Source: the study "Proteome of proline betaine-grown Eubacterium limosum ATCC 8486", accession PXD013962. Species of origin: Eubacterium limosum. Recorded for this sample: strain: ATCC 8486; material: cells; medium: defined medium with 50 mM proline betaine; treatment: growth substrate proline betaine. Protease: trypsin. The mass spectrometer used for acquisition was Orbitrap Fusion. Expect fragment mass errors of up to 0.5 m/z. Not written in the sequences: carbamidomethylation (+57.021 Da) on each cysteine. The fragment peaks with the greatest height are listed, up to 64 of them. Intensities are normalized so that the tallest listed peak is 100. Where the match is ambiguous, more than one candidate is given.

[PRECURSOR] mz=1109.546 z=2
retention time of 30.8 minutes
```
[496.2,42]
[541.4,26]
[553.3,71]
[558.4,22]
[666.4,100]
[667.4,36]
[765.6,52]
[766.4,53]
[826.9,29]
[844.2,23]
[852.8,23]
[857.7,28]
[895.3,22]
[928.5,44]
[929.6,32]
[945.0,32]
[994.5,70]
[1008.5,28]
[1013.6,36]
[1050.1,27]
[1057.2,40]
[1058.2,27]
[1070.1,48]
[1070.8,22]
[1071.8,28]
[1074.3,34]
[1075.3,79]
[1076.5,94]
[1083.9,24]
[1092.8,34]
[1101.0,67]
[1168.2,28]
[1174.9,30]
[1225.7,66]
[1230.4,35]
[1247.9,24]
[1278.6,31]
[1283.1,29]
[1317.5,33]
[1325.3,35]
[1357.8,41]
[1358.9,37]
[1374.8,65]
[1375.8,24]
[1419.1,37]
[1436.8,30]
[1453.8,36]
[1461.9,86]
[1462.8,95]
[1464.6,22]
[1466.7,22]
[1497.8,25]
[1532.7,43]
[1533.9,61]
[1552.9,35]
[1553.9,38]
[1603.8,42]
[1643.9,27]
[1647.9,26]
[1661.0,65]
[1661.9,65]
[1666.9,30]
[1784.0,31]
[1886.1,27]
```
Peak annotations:
496.2: y4
553.3: y5 +G
666.4: y6 +L
765.6: y7 +V
928.5: y8 +Y
1317.5: y11 +NQF
1374.8: y12 +G
1461.9: y13 +S
1532.7: y14 +A
1603.8: y15 +A
1661.0: y16 +G
1008.5: y19^2+ +QNI
558.4: b5
844.2: b9
1453.8: b14
1552.9: b15 +V
1886.1: b18 +LGY
1643.9: y16-NH3
1050.1: y20-H2O^2+
541.4: b5-NH3
1436.8: b14-NH3
1647.9: b16-H2O
1101.0: parent-H2O^2+
667.4: y6 M+1
929.6: y8 M+1
1375.8: y12 M+1
1462.8: y13 M+1
1553.9: b15 M+1
1661.9: y16 M+1
ID: TTQNIGAASGNQFYVLGYTGR (firm)
Calculated monoisotopic mass: 2217.0814 Da
Explained intensity: 50%
Bonds covered: 13 of 20
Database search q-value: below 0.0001
Precursor neutral mass: 2217.077 Da
Residues whose order the peaks leave open: Q3-I5, N11-F13, T19-R21